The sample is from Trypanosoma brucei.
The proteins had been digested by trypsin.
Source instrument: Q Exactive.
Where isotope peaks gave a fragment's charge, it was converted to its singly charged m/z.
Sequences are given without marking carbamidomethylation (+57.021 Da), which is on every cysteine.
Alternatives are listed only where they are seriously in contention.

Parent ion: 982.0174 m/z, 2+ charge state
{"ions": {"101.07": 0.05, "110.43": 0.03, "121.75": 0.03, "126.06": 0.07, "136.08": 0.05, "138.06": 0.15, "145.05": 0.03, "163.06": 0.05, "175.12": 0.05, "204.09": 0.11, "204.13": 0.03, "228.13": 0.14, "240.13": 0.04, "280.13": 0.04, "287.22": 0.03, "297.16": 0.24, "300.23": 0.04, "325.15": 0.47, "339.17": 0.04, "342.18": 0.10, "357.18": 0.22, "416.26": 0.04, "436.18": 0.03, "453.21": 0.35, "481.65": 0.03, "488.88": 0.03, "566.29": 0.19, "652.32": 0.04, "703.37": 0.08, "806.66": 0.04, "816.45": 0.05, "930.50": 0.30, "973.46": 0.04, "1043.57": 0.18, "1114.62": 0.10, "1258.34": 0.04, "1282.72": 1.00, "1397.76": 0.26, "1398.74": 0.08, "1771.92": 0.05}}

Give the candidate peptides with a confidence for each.
(-17.03)-QNVQLDPAALNLTGEQLR
Match probability: 99%

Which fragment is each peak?
immonium Q = 101.07, y1 = 175.12, int. VQ = 228.13, int. PAA = 240.13, a3 = 297.16, b3 = 325.15, int. NVQ = 342.18, int. QLD = 357.18, y3 = 416.26, b4-NH3 = 436.18, b4 = 453.21, b5 = 566.29, y6 = 703.37, y7 = 816.45, y8 = 930.50, y9 = 1043.57, y10 = 1114.62, y12 = 1282.72, y13 = 1397.76, b17-NH3 = 1771.92

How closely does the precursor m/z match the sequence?
The mass error is +1.6 ppm, as the calculated m/z is 982.0158.

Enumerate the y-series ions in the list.
y1, y3, y6, y7, y8, y9, y10, y12 and y13.

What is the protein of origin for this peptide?
Uncharacterized protein (Tb08.30P3.250, Q57V91), residues 44 to 61.